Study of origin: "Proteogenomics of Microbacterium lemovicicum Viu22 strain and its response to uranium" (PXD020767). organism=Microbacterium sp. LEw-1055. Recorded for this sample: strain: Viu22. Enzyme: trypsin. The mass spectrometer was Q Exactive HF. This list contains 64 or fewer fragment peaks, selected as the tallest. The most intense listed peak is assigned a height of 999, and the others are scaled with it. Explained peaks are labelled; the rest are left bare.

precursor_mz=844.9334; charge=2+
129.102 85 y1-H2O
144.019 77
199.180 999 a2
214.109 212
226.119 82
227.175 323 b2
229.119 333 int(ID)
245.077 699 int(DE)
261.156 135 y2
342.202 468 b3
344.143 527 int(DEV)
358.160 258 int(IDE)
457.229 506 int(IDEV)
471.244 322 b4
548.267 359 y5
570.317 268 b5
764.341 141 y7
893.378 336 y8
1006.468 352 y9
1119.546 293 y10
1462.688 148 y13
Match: IIDEVLIETDGTENK (confidence 0.99)
Modifications: none
Formula: C72H121N17O29
Calculated monoisotopic mass: 1687.8516 Da
Bond coverage: 9 of 14
Observed mass: 1687.852 Da